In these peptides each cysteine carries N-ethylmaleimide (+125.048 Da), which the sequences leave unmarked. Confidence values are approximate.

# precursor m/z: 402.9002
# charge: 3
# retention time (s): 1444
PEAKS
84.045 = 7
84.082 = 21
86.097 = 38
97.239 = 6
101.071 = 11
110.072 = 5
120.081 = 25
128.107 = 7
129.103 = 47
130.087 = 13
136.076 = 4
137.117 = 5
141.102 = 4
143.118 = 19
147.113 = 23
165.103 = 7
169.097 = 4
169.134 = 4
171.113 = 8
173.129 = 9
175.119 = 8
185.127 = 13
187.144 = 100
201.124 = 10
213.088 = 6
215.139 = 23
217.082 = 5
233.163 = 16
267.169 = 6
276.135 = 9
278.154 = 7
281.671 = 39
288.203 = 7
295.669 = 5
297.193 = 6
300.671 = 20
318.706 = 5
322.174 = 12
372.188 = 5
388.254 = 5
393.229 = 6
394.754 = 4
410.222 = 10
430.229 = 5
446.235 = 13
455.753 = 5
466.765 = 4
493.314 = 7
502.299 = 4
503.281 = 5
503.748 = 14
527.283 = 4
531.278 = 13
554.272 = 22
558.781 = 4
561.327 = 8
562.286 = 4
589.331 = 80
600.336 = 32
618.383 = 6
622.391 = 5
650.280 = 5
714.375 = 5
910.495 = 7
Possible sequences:
- PAKPVNPDLQK	0.99
Elemental formula: C54H91N15O16 | Calculated mass: 1205.6768 Da | Share of listed intensity explained: 33% | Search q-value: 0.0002
Peak identities:
147.11 y1
388.25 y3
503.28 y4
600.34 y5
300.67 y5^2
714.38 y6
910.50 y8
455.75 y8^2
169.10 b2
297.19 b3
493.31 b5
410.22 b8^2
466.77 b9^2
129.10 y1-H2O
130.09 y1-NH3
295.67 b6-NH3^2
141.10 a2
84.05 imm. Q-NH3
84.08 imm. K-NH3
86.10 imm. L/I
101.07 imm. Q

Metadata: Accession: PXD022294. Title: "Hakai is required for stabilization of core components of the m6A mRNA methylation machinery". In terms of species, the sample is from Drosophila melanogaster. Recorded for this sample: strain: S2R+; material: cells; silac mix: Hakai knockdown (heavy) vs lacZ control knockdown (light), forward. The proteins were cleaved with trypsin. Instrument used: Q Exactive Plus. Fragmentation used: HCD.